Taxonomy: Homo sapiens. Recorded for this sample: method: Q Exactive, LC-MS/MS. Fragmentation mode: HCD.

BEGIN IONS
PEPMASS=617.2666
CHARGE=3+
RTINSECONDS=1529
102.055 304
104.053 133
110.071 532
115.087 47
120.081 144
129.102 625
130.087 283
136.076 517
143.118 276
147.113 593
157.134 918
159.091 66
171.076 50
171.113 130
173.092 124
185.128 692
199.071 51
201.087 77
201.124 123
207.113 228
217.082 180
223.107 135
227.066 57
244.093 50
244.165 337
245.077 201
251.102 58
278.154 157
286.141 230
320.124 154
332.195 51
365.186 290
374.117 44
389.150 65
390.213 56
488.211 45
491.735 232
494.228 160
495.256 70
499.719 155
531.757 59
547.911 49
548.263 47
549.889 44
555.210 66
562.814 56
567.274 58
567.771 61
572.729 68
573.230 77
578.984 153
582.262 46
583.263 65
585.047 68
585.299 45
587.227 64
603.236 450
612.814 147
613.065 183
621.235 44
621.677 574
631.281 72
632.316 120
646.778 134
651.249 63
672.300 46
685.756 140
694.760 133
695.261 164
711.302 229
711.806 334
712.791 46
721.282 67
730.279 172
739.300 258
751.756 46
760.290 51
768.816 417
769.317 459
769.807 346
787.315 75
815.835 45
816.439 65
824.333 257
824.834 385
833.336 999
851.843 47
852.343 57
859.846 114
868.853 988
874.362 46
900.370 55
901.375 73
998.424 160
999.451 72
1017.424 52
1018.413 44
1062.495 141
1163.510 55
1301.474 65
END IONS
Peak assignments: y1 (147.113), y2 (278.154), y3 (365.186), y4 (494.228), y5 (631.281), y9 (1163.510), y9^2 (582.262), y10^2 (646.778), y11^2 (711.302), y12^2 (768.816), y13^2 (833.336), y14^2 (868.853), b2 (185.128), b14^2 (852.343), y1-18 (129.102), y1-17 (130.087), y13-18^2 (824.333), y14-18^2 (859.846), a2 (157.134), internal-AE-28 (173.092), internal-ES-18 (199.071), internal-AE (201.087), internal-ES (217.082), internal-ED-18 (227.066), internal-ED (245.077), internal-EDE (374.117), Imm-E (102.055), Imm-M (104.053), Imm-H (110.071), y11^2 13C (711.806), y12^2 13C (769.317), y13-18^2 13C (824.834)
Suggested sequence: LAEDEEMNRMHESMK (99%)
Molecular formula: C73H120N22O28S3
Theoretical neutral mass: 1848.7805 Da
Matched intensity: 55%